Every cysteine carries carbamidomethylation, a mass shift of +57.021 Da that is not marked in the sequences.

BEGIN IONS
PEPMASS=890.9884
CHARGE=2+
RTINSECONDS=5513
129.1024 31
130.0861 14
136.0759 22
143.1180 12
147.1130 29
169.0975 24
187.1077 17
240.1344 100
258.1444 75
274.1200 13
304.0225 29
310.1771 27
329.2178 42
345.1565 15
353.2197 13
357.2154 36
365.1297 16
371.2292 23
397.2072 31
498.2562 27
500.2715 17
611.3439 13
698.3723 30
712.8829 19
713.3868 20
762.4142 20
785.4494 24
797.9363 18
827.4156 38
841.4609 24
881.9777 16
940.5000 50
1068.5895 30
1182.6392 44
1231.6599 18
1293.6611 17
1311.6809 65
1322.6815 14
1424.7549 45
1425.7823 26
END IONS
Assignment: VSAVLENKLESLTSYK (prob. 99%)
Mods: none
Molecular formula: C79H133N19O27
Theoretical neutral mass: 1779.9618 Da
Precursor error: +0.2 ppm
Share of listed intensity explained: 84%
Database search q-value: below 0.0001
Protein: Flagellar motor switch protein FliG (fliG, A0AAI8MLL3)
Residues: 187-202
Organism: Helicobacter cinaedi
Observed mass: 1779.962 Da
Residues whose order the peaks leave open: none
Peak labels:
y1-H2O 129.1024
y1-NH3 130.0861
immonium Y 136.0759
y1 147.1130
b2-H2O 169.0975
b2 187.1077
b3-H2O 240.1344
b3 258.1444
y2 310.1771
a4 329.2178
int. KLE-H2O 353.2197
b4 357.2154
int. KLE 371.2292
y3 397.2072
y4 498.2562
y5 611.3439
y6 698.3723
y12 2+ 712.8829
b7 713.3868
y13 2+ 762.4142
y14 2+ 797.9363
y7 827.4156
y15 2+ 841.4609
p-H2O 2+ 881.9777
y8 940.5000
y9 1068.5895
y10 1182.6392
y11-H2O 1293.6611
y11 1311.6809
y12 1424.7549

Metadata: The material is from Helicobacter cinaedi CCUG 18818 = ATCC BAA-847. Protease used: trypsin. The mass spectrometer was Q Exactive HF.